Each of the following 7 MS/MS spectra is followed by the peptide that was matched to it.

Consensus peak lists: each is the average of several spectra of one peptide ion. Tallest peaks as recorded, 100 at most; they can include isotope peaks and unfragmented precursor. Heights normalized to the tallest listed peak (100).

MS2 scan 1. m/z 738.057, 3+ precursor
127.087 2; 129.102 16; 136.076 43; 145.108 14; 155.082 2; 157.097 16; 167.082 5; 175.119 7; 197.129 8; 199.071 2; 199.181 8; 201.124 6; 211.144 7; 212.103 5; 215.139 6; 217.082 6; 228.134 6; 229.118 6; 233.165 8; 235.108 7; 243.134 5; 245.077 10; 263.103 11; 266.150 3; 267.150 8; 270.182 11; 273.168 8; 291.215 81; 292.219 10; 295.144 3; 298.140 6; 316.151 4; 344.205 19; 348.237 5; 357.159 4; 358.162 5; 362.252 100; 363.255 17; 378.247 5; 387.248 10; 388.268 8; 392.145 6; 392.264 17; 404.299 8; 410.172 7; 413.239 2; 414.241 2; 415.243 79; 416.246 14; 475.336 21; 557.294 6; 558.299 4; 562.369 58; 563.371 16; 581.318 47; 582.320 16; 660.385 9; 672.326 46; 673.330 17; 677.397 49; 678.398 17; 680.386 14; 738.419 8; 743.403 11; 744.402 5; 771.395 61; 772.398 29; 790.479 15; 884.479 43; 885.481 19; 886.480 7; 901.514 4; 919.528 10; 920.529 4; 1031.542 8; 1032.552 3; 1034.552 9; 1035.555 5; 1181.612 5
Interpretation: [iTRAQ4plex]-QAAPC[Carbamidomethyl]VLFFDELDSIAK[iTRAQ4plex]
Posterior probability: 0.99
Modifications: an iTRAQ 4-plex tag on the N-terminus, carbamidomethylation on C5 and an iTRAQ 4-plex tag on K17 | Monoisotopic mass: 2211.1489 Da
Fragment ions:
m/z 291.215: y1
m/z 362.252: y2
m/z 475.336: y3
m/z 562.369: y4
m/z 677.397: y5
m/z 790.479: y6
m/z 919.528: y7
m/z 1034.552: y8
m/z 1181.612: y9
m/z 273.168: b1
m/z 344.205: b2
m/z 415.243: b3
m/z 672.326: b5
m/z 771.395: b6
m/z 884.479: b7
m/z 1031.542: b8
m/z 901.514: y7-H2O
m/z 387.248: a3
m/z 743.403: a6
m/z 201.124: internal SI
m/z 215.139: internal EL-CO
m/z 217.082: internal DE-CO
m/z 229.118: internal LD
m/z 235.108: internal FD-CO
m/z 243.134: internal EL
m/z 245.077: internal DE
m/z 263.103: internal FD
m/z 267.150: internal FF-CO
m/z 295.144: internal FF
m/z 298.140: internal LDS-H2O
m/z 316.151: internal LDS
m/z 357.159: internal PC[Carbamidomethyl]V
m/z 358.162: internal DEL
m/z 392.145: internal FDE
m/z 410.172: internal FFD
m/z 145.108: tag ion
m/z 292.219: y1 isotope
m/z 363.255: y2 isotope
m/z 416.246: b3 isotope
m/z 563.371: y4 isotope
m/z 673.330: b5 isotope
m/z 678.398: y5 isotope
m/z 744.402: a6 isotope
m/z 772.398: b6 isotope
m/z 885.481: b7 isotope
m/z 886.480: b7 2nd isotope
m/z 920.529: y7 isotope
m/z 1032.552: b8 isotope
m/z 1035.555: y8 isotope

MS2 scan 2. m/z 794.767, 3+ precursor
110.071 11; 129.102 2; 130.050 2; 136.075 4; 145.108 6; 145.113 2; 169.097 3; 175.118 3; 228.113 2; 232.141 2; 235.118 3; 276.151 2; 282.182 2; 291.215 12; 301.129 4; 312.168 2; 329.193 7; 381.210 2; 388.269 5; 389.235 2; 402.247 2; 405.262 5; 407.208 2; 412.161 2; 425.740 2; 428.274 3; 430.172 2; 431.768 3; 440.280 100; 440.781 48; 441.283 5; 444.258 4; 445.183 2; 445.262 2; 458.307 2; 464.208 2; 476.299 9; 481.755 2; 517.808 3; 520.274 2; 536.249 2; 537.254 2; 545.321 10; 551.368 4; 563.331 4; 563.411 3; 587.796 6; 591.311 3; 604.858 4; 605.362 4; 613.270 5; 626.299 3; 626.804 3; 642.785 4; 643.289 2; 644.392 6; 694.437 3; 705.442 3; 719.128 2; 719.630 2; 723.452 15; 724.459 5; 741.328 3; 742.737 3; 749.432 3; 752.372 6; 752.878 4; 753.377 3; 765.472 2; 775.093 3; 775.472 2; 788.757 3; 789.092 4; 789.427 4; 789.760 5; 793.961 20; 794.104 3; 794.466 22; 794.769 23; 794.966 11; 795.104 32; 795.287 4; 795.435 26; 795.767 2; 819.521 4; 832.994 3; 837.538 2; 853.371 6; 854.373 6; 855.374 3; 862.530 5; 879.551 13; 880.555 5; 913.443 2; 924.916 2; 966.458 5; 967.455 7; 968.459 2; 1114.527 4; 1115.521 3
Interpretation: [iTRAQ4plex]-MIMATNRPDTLDPALLRPGR
Posterior probability: 0.99
Modifications: an iTRAQ 4-plex tag on the N-terminus | Monoisotopic mass: 2381.2793 Da
Fragment ions:
m/z 175.118: y1
m/z 232.141: y2
m/z 329.193: y3
m/z 879.551: y8
m/z 440.280: y8++
m/z 604.858: y11++
m/z 276.151: b1
m/z 389.235: b2
m/z 520.274: b3
m/z 591.311: b4
m/z 481.755: b7++
m/z 587.796: b9++
m/z 752.372: b12++
m/z 312.168: y3-NH3
m/z 694.437: y6-NH3
m/z 765.472: y7-NH3
m/z 862.530: y8-NH3
m/z 431.768: y8-NH3++
m/z 788.757: prec-H2O+++
m/z 794.769: prec+++
m/z 169.097: internal PA
m/z 282.182: internal PAL
m/z 551.368: internal PALLR
m/z 145.108: tag ion
m/z 440.781: y8++ isotope
m/z 441.283: y8++ 2nd isotope
m/z 605.362: y11++ isotope
m/z 752.878: b12++ isotope
m/z 753.377: b12++ 2nd isotope
m/z 789.092: prec-H2O+++ isotope
m/z 789.427: prec-H2O+++ 2nd isotope
m/z 789.760: prec-H2O+++ 3rd isotope
m/z 795.104: prec+++ isotope
m/z 795.435: prec+++ 2nd isotope
m/z 795.767: prec+++ 3rd isotope
m/z 880.555: y8 isotope

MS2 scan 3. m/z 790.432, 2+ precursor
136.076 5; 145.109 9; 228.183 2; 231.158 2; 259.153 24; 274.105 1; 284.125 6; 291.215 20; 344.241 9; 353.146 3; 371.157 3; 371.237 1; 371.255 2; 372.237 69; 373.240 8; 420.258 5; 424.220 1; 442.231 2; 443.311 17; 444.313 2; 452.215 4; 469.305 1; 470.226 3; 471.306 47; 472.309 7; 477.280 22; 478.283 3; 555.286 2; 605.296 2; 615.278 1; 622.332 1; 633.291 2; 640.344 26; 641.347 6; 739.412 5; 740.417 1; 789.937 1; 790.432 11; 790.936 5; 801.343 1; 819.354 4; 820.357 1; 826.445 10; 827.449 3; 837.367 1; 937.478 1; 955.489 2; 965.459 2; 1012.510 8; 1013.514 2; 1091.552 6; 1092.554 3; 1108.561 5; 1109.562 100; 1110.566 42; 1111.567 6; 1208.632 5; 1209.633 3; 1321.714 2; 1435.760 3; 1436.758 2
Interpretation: [iTRAQ4plex]-NLVPGESVYGEK[iTRAQ4plex]
Posterior probability: 0.99
Modifications: an iTRAQ 4-plex tag on the N-terminus and an iTRAQ 4-plex tag on K12 | Monoisotopic mass: 1578.8497 Da
Fragment ions:
m/z 291.215: y1
m/z 420.258: y2
m/z 477.280: y3
m/z 640.344: y4
m/z 739.412: y5
m/z 826.445: y6
m/z 955.489: y7
m/z 1012.510: y8
m/z 1109.562: y9
m/z 555.286: y9++
m/z 1208.632: y10
m/z 1321.714: y11
m/z 259.153: b1
m/z 372.237: b2
m/z 471.306: b3
m/z 622.332: y4-H2O
m/z 937.478: y7-H2O
m/z 1091.552: y9-H2O
m/z 231.158: a1
m/z 344.241: a2
m/z 443.311: a3
m/z 790.432: prec++
m/z 274.105: internal GES
m/z 284.125: internal PGE
m/z 371.157: internal PGES
m/z 470.226: internal PGESV
m/z 633.291: internal PGESVY
m/z 136.076: immonium Y
m/z 145.109: tag ion
m/z 373.240: b2 isotope
m/z 444.313: a3 isotope
m/z 472.309: b3 isotope
m/z 478.283: y3 isotope
m/z 641.347: y4 isotope
m/z 740.417: y5 isotope
m/z 790.936: prec++ isotope
m/z 827.449: y6 isotope
m/z 1013.514: y8 isotope
m/z 1092.554: y9-H2O isotope
m/z 1110.566: y9 isotope
m/z 1111.567: y9 2nd isotope
m/z 1209.633: y10 isotope

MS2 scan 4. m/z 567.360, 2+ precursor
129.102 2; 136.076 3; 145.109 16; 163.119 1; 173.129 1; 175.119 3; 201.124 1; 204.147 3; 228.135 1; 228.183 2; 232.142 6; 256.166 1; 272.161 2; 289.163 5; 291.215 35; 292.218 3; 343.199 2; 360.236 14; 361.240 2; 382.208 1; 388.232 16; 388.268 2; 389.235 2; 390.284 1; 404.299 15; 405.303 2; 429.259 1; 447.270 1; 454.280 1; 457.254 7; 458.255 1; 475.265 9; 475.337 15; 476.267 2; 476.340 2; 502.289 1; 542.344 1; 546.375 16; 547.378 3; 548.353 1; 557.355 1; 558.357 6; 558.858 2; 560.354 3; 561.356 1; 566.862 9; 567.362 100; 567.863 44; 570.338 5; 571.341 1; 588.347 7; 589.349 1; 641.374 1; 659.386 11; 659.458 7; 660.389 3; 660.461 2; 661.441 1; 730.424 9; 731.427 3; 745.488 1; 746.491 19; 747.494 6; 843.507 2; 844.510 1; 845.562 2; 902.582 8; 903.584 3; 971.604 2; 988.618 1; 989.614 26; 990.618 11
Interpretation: [iTRAQ4plex]-SGVSLAALK[iTRAQ4plex]
Posterior probability: 0.99
Modifications: an iTRAQ 4-plex tag on the N-terminus and an iTRAQ 4-plex tag on K9 | Monoisotopic mass: 1132.7059 Da
Fragment ions:
m/z 291.215: y1
m/z 404.299: y2
m/z 475.337: y3
m/z 546.375: y4
m/z 659.458: y5
m/z 746.491: y6
m/z 845.562: y7
m/z 902.582: y8
m/z 232.142: b1
m/z 289.163: b2
m/z 388.232: b3
m/z 475.265: b4
m/z 588.347: b5
m/z 659.386: b6
m/z 730.424: b7
m/z 843.507: b8
m/z 457.254: b4-H2O
m/z 570.338: b5-H2O
m/z 641.374: b6-H2O
m/z 204.147: a1
m/z 360.236: a3
m/z 447.270: a4
m/z 560.354: a5
m/z 558.357: prec-H2O++
m/z 567.362: prec++
m/z 173.129: internal SL-CO
m/z 201.124: internal SL
m/z 256.166: internal LAA
m/z 272.161: internal SLA
m/z 343.199: internal SLAA
m/z 145.109: tag ion
m/z 292.218: y1 isotope
m/z 361.240: a3 isotope
m/z 389.235: b3 isotope
m/z 405.303: y2 isotope
m/z 458.255: b4-H2O isotope
m/z 476.267: b4 isotope
m/z 476.340: y3 isotope
m/z 547.378: y4 isotope
m/z 558.858: prec-H2O++ isotope
m/z 561.356: a5 isotope
m/z 567.863: prec++ isotope
m/z 571.341: b5-H2O isotope
m/z 589.349: b5 isotope
m/z 660.389: b6 isotope
m/z 660.461: y5 isotope
m/z 731.427: b7 isotope
m/z 747.494: y6 isotope
m/z 844.510: b8 isotope
m/z 903.584: y8 isotope

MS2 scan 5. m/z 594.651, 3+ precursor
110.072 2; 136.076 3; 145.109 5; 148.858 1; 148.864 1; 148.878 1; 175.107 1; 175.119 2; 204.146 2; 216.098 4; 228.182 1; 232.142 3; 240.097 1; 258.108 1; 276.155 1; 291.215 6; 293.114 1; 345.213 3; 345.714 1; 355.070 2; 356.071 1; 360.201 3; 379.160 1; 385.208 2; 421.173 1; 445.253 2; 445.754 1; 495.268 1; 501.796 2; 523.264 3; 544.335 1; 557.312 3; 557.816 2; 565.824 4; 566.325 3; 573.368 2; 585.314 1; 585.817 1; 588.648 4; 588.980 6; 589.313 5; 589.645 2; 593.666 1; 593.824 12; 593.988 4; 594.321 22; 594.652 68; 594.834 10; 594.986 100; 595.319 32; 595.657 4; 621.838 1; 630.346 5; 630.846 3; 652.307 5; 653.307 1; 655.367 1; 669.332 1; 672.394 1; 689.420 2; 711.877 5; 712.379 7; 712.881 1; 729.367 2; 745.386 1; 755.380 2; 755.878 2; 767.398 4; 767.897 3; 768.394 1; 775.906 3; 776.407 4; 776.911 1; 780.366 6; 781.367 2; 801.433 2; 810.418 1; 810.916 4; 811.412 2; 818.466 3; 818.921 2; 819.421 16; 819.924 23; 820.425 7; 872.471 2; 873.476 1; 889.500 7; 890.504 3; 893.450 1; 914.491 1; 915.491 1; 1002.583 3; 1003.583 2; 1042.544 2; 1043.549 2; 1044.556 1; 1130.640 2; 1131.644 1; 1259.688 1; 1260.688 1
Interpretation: [iTRAQ4plex]-SQYEQLAEQNRK[iTRAQ4plex]
Posterior probability: 0.99
Modifications: an iTRAQ 4-plex tag on the N-terminus and an iTRAQ 4-plex tag on K12 | Monoisotopic mass: 1780.9311 Da
Fragment ions:
m/z 291.215: y1
m/z 689.420: y4
m/z 345.213: y4++
m/z 818.466: y5
m/z 889.500: y6
m/z 445.253: y6++
m/z 1002.583: y7
m/z 501.796: y7++
m/z 1130.640: y8
m/z 565.824: y8++
m/z 1259.688: y9
m/z 630.346: y9++
m/z 711.877: y10++
m/z 775.906: y11++
m/z 232.142: b1
m/z 360.201: b2
m/z 523.264: b3
m/z 652.307: b4
m/z 780.366: b5
m/z 893.450: b6
m/z 544.335: y3-NH3
m/z 672.394: y4-NH3
m/z 801.433: y5-NH3
m/z 872.471: y6-NH3
m/z 557.312: y8-NH3++
m/z 621.838: y9-NH3++
m/z 767.398: y11-NH3++
m/z 204.146: a1
m/z 495.268: a3
m/z 588.648: prec-H2O+++
m/z 588.980: prec-NH3+++
m/z 594.652: prec+++
m/z 240.097: internal EQ-H2O
m/z 258.108: internal EQ
m/z 293.114: internal YE
m/z 421.173: internal QYE
m/z 136.076: immonium Y
m/z 145.109: tag ion
m/z 345.714: y4++ isotope
m/z 445.754: y6++ isotope
m/z 557.816: y8-NH3++ isotope
m/z 566.325: y8++ isotope
m/z 589.313: prec-NH3+++ isotope
m/z 589.645: prec-NH3+++ 2nd isotope
m/z 594.986: prec+++ isotope
m/z 595.319: prec+++ 2nd isotope
m/z 595.657: prec+++ 3rd isotope
m/z 630.846: y9++ isotope
m/z 653.307: b4 isotope
m/z 712.379: y10++ isotope
m/z 712.881: y10++ 2nd isotope
m/z 767.897: y11-NH3++ isotope
m/z 768.394: y11-NH3++ 2nd isotope
m/z 776.407: y11++ isotope
m/z 776.911: y11++ 2nd isotope
m/z 781.367: b5 isotope
m/z 873.476: y6-NH3 isotope
m/z 890.504: y6 isotope
m/z 1003.583: y7 isotope
m/z 1131.644: y8 isotope
m/z 1260.688: y9 isotope

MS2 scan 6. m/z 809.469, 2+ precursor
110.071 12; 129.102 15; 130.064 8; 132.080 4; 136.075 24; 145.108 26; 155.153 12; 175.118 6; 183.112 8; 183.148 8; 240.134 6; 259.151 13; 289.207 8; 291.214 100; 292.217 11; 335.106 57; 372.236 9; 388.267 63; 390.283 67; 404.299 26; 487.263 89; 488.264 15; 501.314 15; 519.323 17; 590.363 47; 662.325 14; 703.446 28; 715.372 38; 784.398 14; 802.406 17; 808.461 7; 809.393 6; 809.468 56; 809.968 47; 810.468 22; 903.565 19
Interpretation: [iTRAQ4plex]-NLDLDSIIAEVK[iTRAQ4plex]
Posterior probability: 0.99
Modifications: an iTRAQ 4-plex tag on the N-terminus and an iTRAQ 4-plex tag on K12 | Monoisotopic mass: 1616.9229 Da
Fragment ions:
m/z 291.214: y1
m/z 390.283: y2
m/z 519.323: y3
m/z 590.363: y4
m/z 703.446: y5
m/z 903.565: y7
m/z 259.151: b1
m/z 372.236: b2
m/z 487.263: b3
m/z 715.372: b5
m/z 802.406: b6
m/z 501.314: y3-H2O
m/z 784.398: b6-H2O
m/z 809.468: prec++
m/z 145.108: tag ion
m/z 292.217: y1 isotope
m/z 488.264: b3 isotope
m/z 809.968: prec++ isotope
m/z 810.468: prec++ 2nd isotope

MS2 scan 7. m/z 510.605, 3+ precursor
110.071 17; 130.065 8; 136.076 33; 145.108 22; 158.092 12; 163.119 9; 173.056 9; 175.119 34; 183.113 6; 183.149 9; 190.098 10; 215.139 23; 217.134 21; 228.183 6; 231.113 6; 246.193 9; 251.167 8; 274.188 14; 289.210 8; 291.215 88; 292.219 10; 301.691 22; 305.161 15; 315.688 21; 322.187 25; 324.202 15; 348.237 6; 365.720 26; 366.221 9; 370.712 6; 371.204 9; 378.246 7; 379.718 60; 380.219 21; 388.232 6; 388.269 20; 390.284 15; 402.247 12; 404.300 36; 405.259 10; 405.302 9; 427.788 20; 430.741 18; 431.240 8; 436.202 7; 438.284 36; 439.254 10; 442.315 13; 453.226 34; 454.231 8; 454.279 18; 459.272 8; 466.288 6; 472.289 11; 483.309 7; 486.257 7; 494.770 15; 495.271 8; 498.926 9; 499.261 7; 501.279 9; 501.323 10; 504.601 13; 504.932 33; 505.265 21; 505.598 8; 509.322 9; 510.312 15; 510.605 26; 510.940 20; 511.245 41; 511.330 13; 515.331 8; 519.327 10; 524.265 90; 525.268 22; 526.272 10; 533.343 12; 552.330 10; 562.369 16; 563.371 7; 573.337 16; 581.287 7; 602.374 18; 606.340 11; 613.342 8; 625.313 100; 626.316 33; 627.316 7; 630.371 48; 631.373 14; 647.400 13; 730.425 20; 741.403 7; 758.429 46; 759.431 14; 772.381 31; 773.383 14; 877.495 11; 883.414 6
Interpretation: [iTRAQ4plex]-RISEQFTAMFR
Posterior probability: 0.99
Modifications: an iTRAQ 4-plex tag on the N-terminus | Monoisotopic mass: 1528.7942 Da
Fragment ions:
m/z 175.119: y1
m/z 322.187: y2
m/z 453.226: y3
m/z 524.265: y4
m/z 625.313: y5
m/z 772.381: y6
m/z 501.323: b3
m/z 251.167: b3++
m/z 630.371: b4
m/z 315.688: b4++
m/z 758.429: b5
m/z 379.718: b5++
m/z 158.092: y1-NH3
m/z 305.161: y2-NH3
m/z 436.202: y3-NH3
m/z 883.414: y7-NH3
m/z 613.342: b4-NH3
m/z 741.403: b5-NH3
m/z 370.712: b5-H2O++
m/z 371.204: b5-NH3++
m/z 494.770: b7-H2O++
m/z 602.374: a4
m/z 730.425: a5
m/z 504.601: prec-H2O+++
m/z 504.932: prec-NH3+++
m/z 510.605: prec+++
m/z 145.108: tag ion
m/z 380.219: b5++ isotope
m/z 454.231: y3 isotope
m/z 495.271: b7-H2O++ isotope
m/z 505.265: prec-NH3+++ isotope
m/z 505.598: prec-NH3+++ 2nd isotope
m/z 510.940: prec+++ isotope
m/z 525.268: y4 isotope
m/z 526.272: y4 2nd isotope
m/z 626.316: y5 isotope
m/z 627.316: y5 2nd isotope
m/z 631.373: b4 isotope
m/z 759.431: b5 isotope
m/z 773.383: y6 isotope

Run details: Sample origin: Plasmodium falciparum. The technique used to fragment the peptides was HCD.